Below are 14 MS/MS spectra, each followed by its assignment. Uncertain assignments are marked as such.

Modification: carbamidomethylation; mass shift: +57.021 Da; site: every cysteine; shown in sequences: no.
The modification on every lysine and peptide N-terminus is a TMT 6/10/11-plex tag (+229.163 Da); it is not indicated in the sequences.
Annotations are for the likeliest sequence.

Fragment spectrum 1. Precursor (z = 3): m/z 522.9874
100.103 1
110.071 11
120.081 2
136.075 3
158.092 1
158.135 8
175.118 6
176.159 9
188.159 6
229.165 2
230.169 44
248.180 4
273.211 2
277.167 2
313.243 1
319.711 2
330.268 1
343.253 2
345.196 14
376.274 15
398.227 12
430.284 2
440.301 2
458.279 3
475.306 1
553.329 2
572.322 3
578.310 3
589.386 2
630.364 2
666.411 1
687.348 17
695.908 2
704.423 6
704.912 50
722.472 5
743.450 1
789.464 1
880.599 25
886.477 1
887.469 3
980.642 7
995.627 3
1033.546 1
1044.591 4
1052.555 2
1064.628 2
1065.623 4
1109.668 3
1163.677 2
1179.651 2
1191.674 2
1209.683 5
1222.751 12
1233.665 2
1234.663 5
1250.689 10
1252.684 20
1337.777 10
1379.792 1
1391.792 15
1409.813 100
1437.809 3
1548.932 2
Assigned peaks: 376.274 y1 +K; 880.599 y3 +KF; 995.627 y4 +D; 1109.668 y5 +N; 1222.751 y6 +L; 345.196 b1 +D; 458.279 b2 +L; 572.322 b3 +N; 687.348 b4 +D; 1191.674 b6 +KF; 430.284 a2; 1163.677 a6; 120.081 immonium F; 230.169 cleaved tag
Call: DLNDKFK
Posterior probability: 0.95
Mods: only the fixed ones
Protein: Cullin-1 (NEMVEDRAFT_v1g189228, A7SFF7)
Protein's organism: Nematostella vectensis

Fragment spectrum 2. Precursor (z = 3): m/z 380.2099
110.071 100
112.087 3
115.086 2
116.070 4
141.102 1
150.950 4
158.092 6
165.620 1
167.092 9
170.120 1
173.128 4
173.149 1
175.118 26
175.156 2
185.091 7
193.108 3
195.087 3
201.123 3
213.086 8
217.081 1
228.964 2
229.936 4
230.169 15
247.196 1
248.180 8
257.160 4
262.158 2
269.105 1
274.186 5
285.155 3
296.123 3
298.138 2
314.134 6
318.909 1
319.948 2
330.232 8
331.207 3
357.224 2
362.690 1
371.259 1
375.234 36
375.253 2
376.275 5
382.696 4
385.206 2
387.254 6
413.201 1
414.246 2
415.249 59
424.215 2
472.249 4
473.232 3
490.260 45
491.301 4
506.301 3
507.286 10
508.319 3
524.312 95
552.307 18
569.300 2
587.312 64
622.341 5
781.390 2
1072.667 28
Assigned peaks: 175.118 y1 +R; 274.186 y2 +V; 375.234 y3 +T; 490.260 y4 +D; 587.312 y5 +P; 362.690 y6^2+ +H; 781.390 y7 +G; 415.249 b2 +QG; 552.307 b3 +H; 382.696 b5^2+ +PD; 158.092 y1-NH3; 257.160 y2-NH3; 357.224 y3-H2O; 472.249 y4-H2O; 473.232 y4-NH3; 569.300 y5-H2O; 285.155 y5-H2O^2+; 424.215 b6-H2O^2+; 330.232 a1; 387.254 a2; 524.312 a3; 167.092 internal GH-CO; 173.128 internal TV-CO; 185.091 internal PD-CO; 195.087 internal GH; 201.123 internal TV; 213.086 internal PD; 217.081 internal DT; 296.123 internal PDT-H2O; 314.134 internal PDT; 413.201 internal PDTV; 110.071 immonium H; 112.087 immonium R-NH3; 230.169 cleaved tag
Call: QGHPDTVR
Posterior probability: 0.99
Mods: only the fixed ones

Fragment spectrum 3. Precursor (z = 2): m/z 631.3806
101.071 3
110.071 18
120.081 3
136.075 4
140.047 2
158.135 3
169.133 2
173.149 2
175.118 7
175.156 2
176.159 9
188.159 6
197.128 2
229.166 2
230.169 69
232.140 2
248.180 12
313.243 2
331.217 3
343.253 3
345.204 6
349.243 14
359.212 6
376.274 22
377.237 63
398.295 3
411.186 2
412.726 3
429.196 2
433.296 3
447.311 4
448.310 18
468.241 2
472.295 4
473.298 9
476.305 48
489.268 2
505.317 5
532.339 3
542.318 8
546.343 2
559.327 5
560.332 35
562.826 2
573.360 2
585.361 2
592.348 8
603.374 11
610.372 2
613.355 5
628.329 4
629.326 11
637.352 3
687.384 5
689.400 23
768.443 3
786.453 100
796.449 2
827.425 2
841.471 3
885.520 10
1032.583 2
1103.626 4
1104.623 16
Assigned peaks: 376.274 y1 +K; 505.317 y2 +E; 592.348 y3 +S; 689.400 y4 +P; 345.204 y4^2+; 786.453 y5 +P; 885.520 y6 +V; 377.237 b1 +F; 476.305 b2 +V; 573.360 b3 +P; 768.443 y5-H2O; 349.243 a1; 448.310 a2; 169.133 internal VP-CO; 197.128 internal VP; 411.186 internal PPSE; 120.081 immonium F; 230.169 cleaved tag
Call: FVPPSEK
Posterior probability: 0.90
Mods: only the fixed ones
Protein: Small ribosomal subunit protein uS12m (NEMVEDRAFT_v1g100449, A7S120)
Protein's organism: Nematostella vectensis

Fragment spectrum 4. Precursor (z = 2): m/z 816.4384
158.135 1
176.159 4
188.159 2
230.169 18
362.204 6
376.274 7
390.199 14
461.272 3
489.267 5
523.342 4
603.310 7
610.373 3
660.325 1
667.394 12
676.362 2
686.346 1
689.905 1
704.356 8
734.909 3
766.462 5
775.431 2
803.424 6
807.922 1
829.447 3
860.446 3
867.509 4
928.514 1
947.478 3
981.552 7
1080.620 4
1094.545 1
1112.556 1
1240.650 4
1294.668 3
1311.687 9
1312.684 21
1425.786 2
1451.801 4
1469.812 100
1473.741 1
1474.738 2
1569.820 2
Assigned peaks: 376.274 y1 +K; 523.342 y2 +F; 390.199 b1 +C; 489.267 b2 +V; 362.204 a1; 461.272 a2; 807.922 parent-NH3^2+; 230.169 cleaved tag
Call: CVYPNM(ox)VFK
Posterior probability: 0.45

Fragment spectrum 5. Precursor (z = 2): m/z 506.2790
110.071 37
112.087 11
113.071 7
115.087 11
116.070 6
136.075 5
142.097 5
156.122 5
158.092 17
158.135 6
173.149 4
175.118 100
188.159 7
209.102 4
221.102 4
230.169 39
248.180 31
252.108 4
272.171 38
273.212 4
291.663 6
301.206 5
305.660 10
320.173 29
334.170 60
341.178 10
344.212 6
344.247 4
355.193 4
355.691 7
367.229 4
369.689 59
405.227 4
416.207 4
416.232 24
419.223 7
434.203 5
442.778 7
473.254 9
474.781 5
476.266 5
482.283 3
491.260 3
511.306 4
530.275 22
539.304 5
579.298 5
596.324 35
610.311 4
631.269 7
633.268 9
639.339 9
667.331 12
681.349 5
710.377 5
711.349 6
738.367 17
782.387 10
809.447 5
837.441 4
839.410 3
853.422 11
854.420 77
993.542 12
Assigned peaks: 175.118 y1 +R; 482.283 y4 +HAV; 596.324 y5 +N; 711.349 y6 +D; 301.206 b1 +A; 416.232 b2 +D; 530.275 b3 +N; 667.331 b4 +H; 334.170 b4^2+; 738.367 b5 +A; 369.689 b5^2+; 837.441 b6 +V; 419.223 b6^2+; 158.092 y1-NH3; 579.298 y5-NH3; 273.212 a1; 639.339 a4; 710.377 a5; 809.447 a6; 209.102 internal HA; 252.108 internal NH; 110.071 immonium H; 112.087 immonium R-NH3; 230.169 cleaved tag
Call: ADNHAVR
Posterior probability: 0.85
Mods: only the fixed ones
Protein: Uncharacterized protein (NEMVEDRAFT_v1g222046, A7T431)
Protein's organism: Nematostella vectensis

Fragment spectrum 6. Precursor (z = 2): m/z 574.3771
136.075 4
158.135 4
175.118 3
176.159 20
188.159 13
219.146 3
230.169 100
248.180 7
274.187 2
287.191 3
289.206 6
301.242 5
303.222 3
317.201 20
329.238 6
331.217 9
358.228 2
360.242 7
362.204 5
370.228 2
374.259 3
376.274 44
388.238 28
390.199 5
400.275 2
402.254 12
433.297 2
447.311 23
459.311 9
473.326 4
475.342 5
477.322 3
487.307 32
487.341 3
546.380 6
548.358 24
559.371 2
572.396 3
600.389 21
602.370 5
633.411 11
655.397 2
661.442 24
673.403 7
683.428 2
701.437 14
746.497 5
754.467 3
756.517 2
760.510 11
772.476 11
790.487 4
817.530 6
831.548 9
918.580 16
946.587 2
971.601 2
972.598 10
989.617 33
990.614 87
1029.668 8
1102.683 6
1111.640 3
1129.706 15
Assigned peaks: 376.274 y1 +K; 447.311 y2 +A; 548.358 y3 +T; 661.442 y4 +L; 760.510 y5 +V; 831.548 y6 +A; 317.201 b1 +S; 388.238 b2 +A; 487.307 b3 +V; 600.389 b4 +L; 701.437 b5 +T; 772.476 b6 +A; 370.228 b2-H2O; 683.428 b5-H2O; 754.467 b6-H2O; 289.206 a1; 360.242 a2; 459.311 a3; 572.396 a4; 230.169 cleaved tag
Call: SAVLTAK
Posterior probability: 0.95
Mods: only the fixed ones
Protein: Small ribosomal subunit protein uS2m (NEMVEDRAFT_v1g2729, A7SZR8)
Protein's organism: Nematostella vectensis

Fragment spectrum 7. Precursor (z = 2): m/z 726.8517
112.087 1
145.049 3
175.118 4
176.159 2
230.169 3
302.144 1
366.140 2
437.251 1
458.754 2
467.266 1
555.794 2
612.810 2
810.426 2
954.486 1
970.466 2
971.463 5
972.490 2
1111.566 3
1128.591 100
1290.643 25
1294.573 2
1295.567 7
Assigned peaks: none made
Call: none found

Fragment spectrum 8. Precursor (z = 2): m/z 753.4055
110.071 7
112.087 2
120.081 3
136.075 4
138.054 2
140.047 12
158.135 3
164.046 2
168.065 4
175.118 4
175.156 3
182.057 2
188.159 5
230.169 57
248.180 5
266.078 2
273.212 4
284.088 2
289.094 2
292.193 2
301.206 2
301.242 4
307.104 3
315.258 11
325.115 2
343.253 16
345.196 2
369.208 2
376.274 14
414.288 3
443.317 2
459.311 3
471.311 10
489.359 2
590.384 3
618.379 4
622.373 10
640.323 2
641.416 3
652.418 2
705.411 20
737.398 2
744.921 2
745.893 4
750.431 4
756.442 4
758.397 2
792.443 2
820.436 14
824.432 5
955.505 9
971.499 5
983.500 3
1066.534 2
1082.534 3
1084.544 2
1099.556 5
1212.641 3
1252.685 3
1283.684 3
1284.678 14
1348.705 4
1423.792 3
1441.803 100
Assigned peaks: 376.274 y1 +K; 343.253 b1 +I; 471.311 b2 +Q; 618.379 b3 +F; 705.411 b4 +S; 820.436 b5 +D; 983.500 b6 +Y; 459.311 y2-CH4SO; 622.373 y3-CH4SO; 737.398 y4-CH4SO; 824.432 y5-CH4SO; 971.499 y6-CH4SO; 1099.556 y7-CH4SO; 1066.534 b7-CH4SO; 315.258 a1; 443.317 a2; 590.384 a3; 792.443 a5; 955.505 a6; 120.081 immonium F; 136.075 immonium Y; 230.169 cleaved tag
Call: IQFSDYM(ox)K
Posterior probability: 0.90
Mods: oxidation on M7

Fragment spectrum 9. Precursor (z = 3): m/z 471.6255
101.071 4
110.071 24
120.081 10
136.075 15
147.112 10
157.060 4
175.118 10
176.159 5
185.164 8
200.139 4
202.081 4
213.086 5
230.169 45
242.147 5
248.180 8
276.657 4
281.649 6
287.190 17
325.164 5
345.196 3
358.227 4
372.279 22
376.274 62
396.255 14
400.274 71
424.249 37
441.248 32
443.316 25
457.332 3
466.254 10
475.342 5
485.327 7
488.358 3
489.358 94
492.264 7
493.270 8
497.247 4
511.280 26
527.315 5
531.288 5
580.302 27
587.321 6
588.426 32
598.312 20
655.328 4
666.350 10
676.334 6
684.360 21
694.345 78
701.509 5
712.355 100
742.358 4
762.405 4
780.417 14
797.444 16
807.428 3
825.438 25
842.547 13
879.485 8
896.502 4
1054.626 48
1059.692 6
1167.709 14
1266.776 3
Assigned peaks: 376.274 y1 +K; 489.358 y2 +L; 588.426 y3 +V; 701.509 y4 +L; 287.190 b1 +G; 424.249 b2 +H; 511.280 b3 +S; 598.312 b4 +S; 712.355 b5 +N; 825.438 b6 +L; 493.270 b3-H2O; 580.302 b4-H2O; 694.345 b5-H2O; 807.428 b6-H2O; 396.255 a2; 684.360 a5; 797.444 a6; 202.081 internal SN; 110.071 immonium H; 230.169 cleaved tag
Call: GHSSNLVLK
Posterior probability: 0.99
Mods: only the fixed ones
Protein: K Homology domain-containing protein (NEMVEDRAFT_v1g236828, A7S1C6)
Protein's organism: Nematostella vectensis

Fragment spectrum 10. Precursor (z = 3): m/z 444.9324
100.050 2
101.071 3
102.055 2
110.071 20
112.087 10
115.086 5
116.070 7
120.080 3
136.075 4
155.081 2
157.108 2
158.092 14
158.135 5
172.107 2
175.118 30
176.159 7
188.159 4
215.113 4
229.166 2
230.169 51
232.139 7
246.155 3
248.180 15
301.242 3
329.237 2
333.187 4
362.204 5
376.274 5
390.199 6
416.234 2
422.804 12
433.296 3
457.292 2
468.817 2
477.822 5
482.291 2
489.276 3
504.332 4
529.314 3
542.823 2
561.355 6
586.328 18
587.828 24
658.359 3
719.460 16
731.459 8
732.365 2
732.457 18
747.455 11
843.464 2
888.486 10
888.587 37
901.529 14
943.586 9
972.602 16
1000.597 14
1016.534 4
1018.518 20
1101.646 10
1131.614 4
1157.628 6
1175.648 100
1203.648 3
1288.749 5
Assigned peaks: 175.118 y1 +R; 246.155 y2 +A; 489.276 y5 +GSV; 586.328 y6 +P; 943.586 y7 +K; 390.199 b1 +C; 747.455 b2 +K; 901.529 b4 +PG; 157.108 y1-H2O; 158.092 y1-NH3; 362.204 a1; 719.460 a2; 112.087 immonium R-NH3; 230.169 cleaved tag
Call: CKPGSVAR
Posterior probability: 0.85
Mods: only the fixed ones
Protein: Lipase maturation factor (NEMVEDRAFT_v1g159607, A7RJW9)
Protein's organism: Nematostella vectensis

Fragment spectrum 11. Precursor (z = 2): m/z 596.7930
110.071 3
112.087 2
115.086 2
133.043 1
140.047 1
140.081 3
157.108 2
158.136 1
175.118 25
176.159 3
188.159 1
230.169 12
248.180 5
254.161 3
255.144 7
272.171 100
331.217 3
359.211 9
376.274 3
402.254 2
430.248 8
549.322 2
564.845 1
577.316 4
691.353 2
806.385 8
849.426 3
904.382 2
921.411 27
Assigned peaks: 175.118 y1 +R; 272.171 y2 +P; 359.211 b1 +E; 430.248 b2 +A; 577.316 b3 +F; 691.353 b4 +N; 806.385 b5 +D; 921.411 b6 +D; 157.108 y1-H2O; 254.161 y2-H2O; 255.144 y2-NH3; 904.382 b6-NH3; 331.217 a1; 402.254 a2; 549.322 a3; 112.087 immonium R-NH3; 230.169 cleaved tag
Call: EAFNDDPR
Posterior probability: 0.95
Mods: only the fixed ones
Protein: Cullin-5 (NEMVEDRAFT_v1g244232, A7SC24)
Protein's organism: Nematostella vectensis

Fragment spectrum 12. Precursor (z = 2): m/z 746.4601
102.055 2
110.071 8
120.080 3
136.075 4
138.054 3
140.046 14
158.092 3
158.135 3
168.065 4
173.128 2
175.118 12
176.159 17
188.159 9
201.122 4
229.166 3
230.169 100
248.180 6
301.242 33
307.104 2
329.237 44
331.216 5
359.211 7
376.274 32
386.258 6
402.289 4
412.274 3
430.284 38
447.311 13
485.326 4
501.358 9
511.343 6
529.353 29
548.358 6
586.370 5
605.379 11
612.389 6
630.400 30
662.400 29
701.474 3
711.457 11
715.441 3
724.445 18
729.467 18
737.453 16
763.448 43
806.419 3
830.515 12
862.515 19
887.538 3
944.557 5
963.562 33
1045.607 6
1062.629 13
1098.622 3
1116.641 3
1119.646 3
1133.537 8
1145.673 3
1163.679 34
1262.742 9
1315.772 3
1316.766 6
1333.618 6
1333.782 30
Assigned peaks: 376.274 y1 +K; 605.379 y4 +AGT; 862.515 y6 +RT; 963.562 y7 +T; 1062.629 y8 +V; 331.216 b1 +T; 430.284 b2 +V; 529.353 b3 +V; 630.400 b4 +T; 887.538 b6 +RT; 1116.641 b9 +AGT; 1045.607 y8-NH3; 412.274 b2-H2O; 511.343 b3-H2O; 612.389 b4-H2O; 1098.622 b9-H2O; 402.289 a2; 501.358 a3; 737.453 parent-H2O^2+; 230.169 cleaved tag
Call: TVVTRTAGTK
Posterior probability: 0.55

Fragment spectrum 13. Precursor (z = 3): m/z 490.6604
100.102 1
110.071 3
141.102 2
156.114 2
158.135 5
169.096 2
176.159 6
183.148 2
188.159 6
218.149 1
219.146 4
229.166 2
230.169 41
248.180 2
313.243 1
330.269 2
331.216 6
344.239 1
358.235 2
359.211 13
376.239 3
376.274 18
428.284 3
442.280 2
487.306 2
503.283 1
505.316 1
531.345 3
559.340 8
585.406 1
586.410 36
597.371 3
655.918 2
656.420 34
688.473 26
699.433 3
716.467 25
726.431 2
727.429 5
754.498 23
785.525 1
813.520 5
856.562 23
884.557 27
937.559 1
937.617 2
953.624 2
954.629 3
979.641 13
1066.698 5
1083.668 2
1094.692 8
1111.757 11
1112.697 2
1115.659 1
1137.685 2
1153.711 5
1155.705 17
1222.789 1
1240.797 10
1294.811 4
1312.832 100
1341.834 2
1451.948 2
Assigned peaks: 376.274 y1 +K; 586.410 y3 +PL; 754.498 y5 +PA; 1111.757 y6 +K; 359.211 b1 +E; 716.467 b2 +K; 813.520 b3 +P; 884.557 b4 +A; 1094.692 b6 +PL; 331.216 a1; 688.473 a2; 785.525 a3; 856.562 a4; 1066.698 a6; 230.169 cleaved tag
Call: EKPAPLK
Posterior probability: 0.65

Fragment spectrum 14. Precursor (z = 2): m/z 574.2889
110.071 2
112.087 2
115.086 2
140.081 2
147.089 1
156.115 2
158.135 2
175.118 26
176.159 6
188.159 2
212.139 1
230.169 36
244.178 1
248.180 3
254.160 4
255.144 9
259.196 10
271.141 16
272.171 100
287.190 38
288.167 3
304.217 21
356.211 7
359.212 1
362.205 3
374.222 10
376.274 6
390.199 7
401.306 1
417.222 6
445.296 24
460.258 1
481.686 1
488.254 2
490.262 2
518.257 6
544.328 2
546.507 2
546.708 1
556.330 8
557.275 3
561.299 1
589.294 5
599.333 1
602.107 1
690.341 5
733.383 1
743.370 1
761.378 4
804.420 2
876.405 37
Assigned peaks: 175.118 y1 +R; 272.171 y2 +P; 390.199 b1 +C; 518.257 b2 +Q; 589.294 b3 +A; 690.341 b4 +T; 761.378 b5 +A; 876.405 b6 +D; 254.160 y2-H2O; 255.144 y2-NH3; 271.141 y5-H2O^2+; 743.370 b5-H2O; 362.205 a1; 490.262 a2; 561.299 a3; 733.383 a5; 112.087 immonium R-NH3; 230.169 cleaved tag
Call: CQATADPR
Posterior probability: 0.95
Mods: only the fixed ones
Protein: Neuroglian (NEMVEDRAFT_v1g240518, A7RT95)
Protein's organism: Nematostella vectensis

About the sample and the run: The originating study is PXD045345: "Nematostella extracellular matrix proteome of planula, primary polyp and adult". Sample: Nematostella vectensis. The enzyme used for digestion was trypsin. For these measurements the instrument was Q Exactive.